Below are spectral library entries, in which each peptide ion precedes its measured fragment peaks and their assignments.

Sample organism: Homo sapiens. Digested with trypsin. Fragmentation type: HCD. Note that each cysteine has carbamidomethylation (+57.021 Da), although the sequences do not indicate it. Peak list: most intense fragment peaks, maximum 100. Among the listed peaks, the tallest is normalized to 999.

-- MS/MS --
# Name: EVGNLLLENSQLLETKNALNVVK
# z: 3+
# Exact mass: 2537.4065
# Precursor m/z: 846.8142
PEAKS
120.082 [81] 127.051 [67] 129.103 [150](y1-H2O) 130.087 [58](y1-NH3) 147.114 [146](y1) 169.135 [51] 172.073 [345](GN internal) 175.121 [51] 183.114 [336] 185.166 [66]
199.182 [112](LL-CO internal) 200.140 [51](NL-CO internal) 201.124 [678](a2) 211.109 [250](b2-H2O) 216.099 [57](SQ internal) 227.177 [103](LL internal) 228.135 [71](NL internal) 229.119 [159](b2) 240.135 [174] 243.135 [103](LE internal)
246.183 [200](y2) 268.131 [83](b3-H2O) 271.141 [77](VGN internal) 285.157 [290](GNL internal) 313.117 [51] 315.203 [62] 330.143 [62](NSQ internal) 337.152 [296] 345.252 [84](y3) 353.220 [129]
354.178 [194] 355.161 [115] 356.226 [66] 357.179 [63](LEN internal) 381.215 [81] 382.174 [403](b4-H2O) 383.157 [199](b4-NH3) 397.173 [59] 398.244 [77](GNLL internal) 400.184 [109](b4)
414.201 [51] 443.226 [57](NSQL internal) 450.237 [159] 459.295 [161](y4) 467.270 [58] 468.248 [173] 485.275 [92](a5) 495.258 [999](b5-H2O) 496.253 [305] 510.260 [54]
513.270 [165](b5) 554.255 [88] 555.245 [50] 563.322 [167] 572.281 [77] 572.369 [72] 581.331 [93] 591.316 [66] 608.345 [109](b6-H2O) 609.331 [132](b6-NH3)
626.352 [70](b6) 640.376 [51] 643.419 [76](y6) 667.346 [58] 668.331 [84] 685.354 [114] 696.331 [127] 748.343 [73] 757.461 [181](y7) 778.957 [104](y14++)
781.413 [60] 798.438 [67] 809.419 [98] 827.467 [62](y15-NH3++) 835.456 [50] 835.979 [310](y15++) 841.467 [64] 885.566 [101] 886.556 [56] 891.498 [125](b16++)
900.502 [563](y16++) 939.538 [51] 948.038 [59](y17-H2O++) 948.532 [128](y17-NH3++) 957.044 [983](y17++) 962.538 [56] 986.606 [250](y9) 1005.071 [87](y18-NH3++) 1013.588 [706](y18++) 1070.131 [155](y19++)
1115.650 [312](y10) 1127.658 [54] 1147.137 [56](b21++) 1155.659 [190](y21++) 1156.160 [296](y21++ isotope) 1212.625 [64] 1213.111 [51] 1228.733 [301](y11) 1341.817 [156](y12) 1556.909 [51](y14)
Conf.: confident